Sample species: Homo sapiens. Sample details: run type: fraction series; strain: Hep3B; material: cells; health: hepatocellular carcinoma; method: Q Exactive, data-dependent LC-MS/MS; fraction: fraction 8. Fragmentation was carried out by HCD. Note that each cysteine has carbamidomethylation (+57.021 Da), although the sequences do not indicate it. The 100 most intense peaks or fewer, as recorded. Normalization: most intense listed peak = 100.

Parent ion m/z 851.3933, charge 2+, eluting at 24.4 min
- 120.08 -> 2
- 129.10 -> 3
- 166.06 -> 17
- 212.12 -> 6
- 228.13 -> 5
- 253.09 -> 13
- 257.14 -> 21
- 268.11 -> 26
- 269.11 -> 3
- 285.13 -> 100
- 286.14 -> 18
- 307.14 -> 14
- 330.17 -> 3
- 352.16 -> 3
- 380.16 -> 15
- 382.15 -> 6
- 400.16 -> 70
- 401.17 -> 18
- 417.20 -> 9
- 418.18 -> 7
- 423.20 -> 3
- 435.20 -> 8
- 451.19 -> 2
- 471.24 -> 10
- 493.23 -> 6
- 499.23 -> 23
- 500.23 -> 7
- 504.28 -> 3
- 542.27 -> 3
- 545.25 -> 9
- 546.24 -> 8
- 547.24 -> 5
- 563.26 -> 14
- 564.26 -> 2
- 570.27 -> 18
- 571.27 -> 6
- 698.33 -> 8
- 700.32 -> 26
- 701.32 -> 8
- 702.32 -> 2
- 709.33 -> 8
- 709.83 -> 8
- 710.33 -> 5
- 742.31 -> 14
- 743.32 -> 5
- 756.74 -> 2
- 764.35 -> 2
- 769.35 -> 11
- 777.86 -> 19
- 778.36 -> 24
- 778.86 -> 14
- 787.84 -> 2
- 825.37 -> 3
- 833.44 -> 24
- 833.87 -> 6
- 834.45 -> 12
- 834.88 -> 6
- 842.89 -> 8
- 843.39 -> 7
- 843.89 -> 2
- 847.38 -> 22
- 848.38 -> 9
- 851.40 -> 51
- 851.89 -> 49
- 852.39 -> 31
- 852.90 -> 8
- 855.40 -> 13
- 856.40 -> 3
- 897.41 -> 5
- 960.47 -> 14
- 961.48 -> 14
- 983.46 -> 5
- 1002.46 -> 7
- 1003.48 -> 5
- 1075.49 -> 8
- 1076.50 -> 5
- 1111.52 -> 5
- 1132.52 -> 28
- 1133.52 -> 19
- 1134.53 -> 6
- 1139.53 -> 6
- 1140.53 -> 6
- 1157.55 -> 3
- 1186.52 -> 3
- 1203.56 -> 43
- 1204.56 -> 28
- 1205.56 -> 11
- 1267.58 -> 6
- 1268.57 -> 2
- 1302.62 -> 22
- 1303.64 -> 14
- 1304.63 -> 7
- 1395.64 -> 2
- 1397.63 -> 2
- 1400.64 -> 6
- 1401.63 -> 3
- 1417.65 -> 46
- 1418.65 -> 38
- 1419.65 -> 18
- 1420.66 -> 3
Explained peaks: y2 307.14, y3 435.20, y4 563.26, y5 700.32, y6 847.38, y7 960.47, y8 1075.49, y9 1132.52, y10 1203.56, y11 1302.62, y12 1417.65, y12^2 709.33, y13^2 777.86, b2 285.13, b3 400.16, b4 499.23, b5 570.27, b7 742.31, b8 855.40, b9 1002.46, b10 1139.53, b11 1267.58, b12 1395.64, b12^2 698.33, y1-18 129.10, y3-17 418.18, y4-18 545.25, y4-17 546.24, y10-17 1186.52, y13-17^2 769.35, b3-18 382.15, a2 257.14, a5 542.27, p-17^2 842.89, int(VAG) 228.13, int(HD) 253.09, int(HDV) 352.16, int(HDVA) 423.20, Imm-F 120.08, b2+i 286.14, b3+i 401.17, b4+i 500.23, y4-17+i 547.24, y4+i 564.26, b5+i 571.27, y5+i 701.32, y5+2i 702.32, y12^2+i 709.83, y12^2+2i 710.33, b7+i 743.32, y13^2+i 778.36, y13^2+2i 778.86, p-17^2+i 843.39, p-17^2+2i 843.89, y6+i 848.38, b8+i 856.40, y7+i 961.48, y8+i 1076.50, y9+i 1133.52, y9+2i 1134.53, b10+i 1140.53, y10+i 1204.56, y10+2i 1205.56, b11+i 1268.57, y12+i 1418.65, y12+2i 1419.65, y12+3i 1420.66
Best match: FHDVAGDIFHQQCK
Certainty: high, 99%
Molecular formula: C75H108N22O22S
Share of listed intensity explained: 73%
Backbone bonds with an ion: 12 of 13
Source protein: Glucose-6-phosphate 1-dehydrogenase (G6PD, P11413)
Taxon: Homo sapiens